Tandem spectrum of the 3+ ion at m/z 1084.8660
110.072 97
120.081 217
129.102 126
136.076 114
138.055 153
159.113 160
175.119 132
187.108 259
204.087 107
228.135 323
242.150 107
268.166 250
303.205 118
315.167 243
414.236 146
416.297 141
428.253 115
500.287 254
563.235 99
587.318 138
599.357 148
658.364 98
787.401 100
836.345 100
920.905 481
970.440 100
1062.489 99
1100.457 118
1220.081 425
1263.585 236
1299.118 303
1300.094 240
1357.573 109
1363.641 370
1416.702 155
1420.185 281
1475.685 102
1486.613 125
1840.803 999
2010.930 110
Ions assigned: 175.119 -> y1 +R, 563.235 -> y5, 836.345 -> y7 +C[+57.0215]I, 1100.457 -> y9 +TY, 1357.573 -> y11 +QE, 1486.613 -> y12 +E, 1840.803 -> y15 +PEK, 920.905 -> y15(2+), 970.440 -> y16(2+) +V, 2010.930 -> y17 +A, 1062.489 -> y18(2+) +L, 1220.081 -> y21(2+) +PAF, 1263.585 -> y22(2+) +S, 1299.118 -> y23(2+) +A, 1363.641 -> y24(2+) +E, 1420.185 -> y25(2+) +L, 187.108 -> b2 +VS, 414.236 -> b4 +VQ, 1475.685 -> y26-NH3(2+), 268.166 -> b3-H2O, 1416.702 -> b25-H2O(2+), 159.113 -> a2, 228.135 -> internal VQ, 242.150 -> internal QL, 315.167 -> internal SVQ, 428.253 -> internal SVQL, 500.287 -> internal PAFLA, 599.357 -> internal PAFLAV, 120.081 -> immonium F, 136.076 -> immonium Y
Peptide call: VSVQLEASPAFLAVPEKEQETYC[+57.0215]IC[+57.0215]GNGR
Chance of being right: 0.99
Modified residues: carbamidomethylation on C23 and carbamidomethylation on C25; Theoretical neutral mass: 3251.5591 Da; Mass error: +5.2 ppm; Backbone bonds with an ion: 16 of 28; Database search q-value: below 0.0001; Protein match: Alpha-2-macroglobulin (A2M, Q7SIH1); Protein's organism: Bos taurus; Measured neutral mass: 3251.576 Da; Residues whose order the peaks leave open: V1-S2, V3-Q4, P9-F11, P15-K17, Q19-E20, T21-Y22, C23-I24, C25-G28

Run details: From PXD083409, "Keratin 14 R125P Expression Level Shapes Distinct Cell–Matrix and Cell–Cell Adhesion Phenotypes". The sample was obtained from Homo sapiens. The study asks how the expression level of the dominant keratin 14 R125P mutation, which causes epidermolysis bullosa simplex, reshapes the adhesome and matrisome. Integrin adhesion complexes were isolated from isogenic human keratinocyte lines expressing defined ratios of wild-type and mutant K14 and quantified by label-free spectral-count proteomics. Conditions of this sample: material: integrin adhesion complexes from keratinocytes; time: 72 h culture; extract: DTBP-crosslinked integrin adhesion complex isolation, in-gel trypsin digestion. Proteins were proteolysed with trypsin. Instrument | Q Exactive HF.